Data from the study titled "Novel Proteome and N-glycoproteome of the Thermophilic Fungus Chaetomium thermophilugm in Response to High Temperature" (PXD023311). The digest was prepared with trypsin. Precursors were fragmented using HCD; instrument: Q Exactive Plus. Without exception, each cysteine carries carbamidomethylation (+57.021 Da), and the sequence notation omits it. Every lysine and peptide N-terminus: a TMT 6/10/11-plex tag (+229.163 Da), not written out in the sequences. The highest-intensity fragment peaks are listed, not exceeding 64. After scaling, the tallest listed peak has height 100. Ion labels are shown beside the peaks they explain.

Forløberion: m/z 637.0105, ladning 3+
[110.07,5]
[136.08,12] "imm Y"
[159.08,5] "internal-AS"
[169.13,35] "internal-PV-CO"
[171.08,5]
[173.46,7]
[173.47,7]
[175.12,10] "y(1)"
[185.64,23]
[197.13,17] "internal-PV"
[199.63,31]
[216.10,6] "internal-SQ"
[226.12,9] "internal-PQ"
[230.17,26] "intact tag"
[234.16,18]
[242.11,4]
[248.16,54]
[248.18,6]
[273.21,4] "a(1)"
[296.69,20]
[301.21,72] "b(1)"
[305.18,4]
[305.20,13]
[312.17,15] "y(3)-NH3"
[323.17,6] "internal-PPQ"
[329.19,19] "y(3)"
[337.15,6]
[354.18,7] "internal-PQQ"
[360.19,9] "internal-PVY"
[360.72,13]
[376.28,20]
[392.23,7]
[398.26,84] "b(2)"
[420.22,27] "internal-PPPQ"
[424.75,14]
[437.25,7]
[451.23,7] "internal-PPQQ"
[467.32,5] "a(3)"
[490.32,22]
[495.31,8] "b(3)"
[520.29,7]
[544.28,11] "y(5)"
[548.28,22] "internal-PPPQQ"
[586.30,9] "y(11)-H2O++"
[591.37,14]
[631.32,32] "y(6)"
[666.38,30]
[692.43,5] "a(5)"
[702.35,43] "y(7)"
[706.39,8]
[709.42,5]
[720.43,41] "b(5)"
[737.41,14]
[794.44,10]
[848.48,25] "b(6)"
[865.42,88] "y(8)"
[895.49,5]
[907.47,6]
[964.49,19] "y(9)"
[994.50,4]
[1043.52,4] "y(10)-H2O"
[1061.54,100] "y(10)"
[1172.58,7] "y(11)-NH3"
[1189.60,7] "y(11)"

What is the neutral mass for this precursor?
Take the m/z, subtract 1.00728, multiply what remains by 3, and you get 1908.010 Da.

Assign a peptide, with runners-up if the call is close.
APPPQQPVYASSQPGR, probability 99%

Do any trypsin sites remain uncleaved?
No site was missed.

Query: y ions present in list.
y1, y3, y5, y6, y7, y8, y9, y10 and y11.

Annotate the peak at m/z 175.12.
The m/z 175.12 peak is y(1), meaning the last residue (R), charge 1+.